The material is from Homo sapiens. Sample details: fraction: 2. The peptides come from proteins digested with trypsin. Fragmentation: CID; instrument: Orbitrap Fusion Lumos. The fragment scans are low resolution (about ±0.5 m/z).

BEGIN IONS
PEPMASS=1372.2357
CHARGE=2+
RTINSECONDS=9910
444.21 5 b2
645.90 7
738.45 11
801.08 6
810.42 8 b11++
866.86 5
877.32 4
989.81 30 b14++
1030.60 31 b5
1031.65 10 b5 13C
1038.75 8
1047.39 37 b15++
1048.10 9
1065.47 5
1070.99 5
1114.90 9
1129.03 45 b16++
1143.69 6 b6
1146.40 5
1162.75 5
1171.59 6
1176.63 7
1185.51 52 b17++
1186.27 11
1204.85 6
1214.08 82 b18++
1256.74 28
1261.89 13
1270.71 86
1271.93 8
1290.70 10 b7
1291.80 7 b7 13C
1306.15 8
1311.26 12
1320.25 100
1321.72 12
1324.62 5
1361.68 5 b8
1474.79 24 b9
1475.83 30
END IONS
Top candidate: [TMT6plex]-VDK[TMT6plex]NDIFAIGSLMDDYLGLVS (0.99)
PTMs: a TMT 6/10/11-plex tag on the N-terminus and a TMT 6/10/11-plex tag on K3 | Backbone bonds with an ion: 12 of 20 | Species: Homo sapiens | Precursor neutral mass: 2742.457 Da